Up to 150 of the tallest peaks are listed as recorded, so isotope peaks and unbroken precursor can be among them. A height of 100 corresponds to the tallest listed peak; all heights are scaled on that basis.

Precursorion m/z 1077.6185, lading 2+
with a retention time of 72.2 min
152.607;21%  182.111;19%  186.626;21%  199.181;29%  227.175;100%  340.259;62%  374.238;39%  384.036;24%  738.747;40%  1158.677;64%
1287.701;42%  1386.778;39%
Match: LLIIAEDVEGEALTTLVLNK (fairly high, 90%)
Precursor error: +1.4 ppm; Explained intensity: 75%; Species: Pseudoramibacter alactolyticus
Interpreted peaks: 374.24 is y3; 1158.68 is y11; 1287.70 is y12; 1386.78 is y13; 227.18 is b2; 340.26 is b3; 199.18 is a2

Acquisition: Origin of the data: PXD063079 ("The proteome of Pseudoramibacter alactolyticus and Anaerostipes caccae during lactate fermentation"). The study covers Anaerostipes caccae and Pseudoramibacter alactolyticus. Sample conditions: material: cells; time: mid-exponential phase. The proteins were cleaved with trypsin. These are HCD spectra acquired on Q Exactive.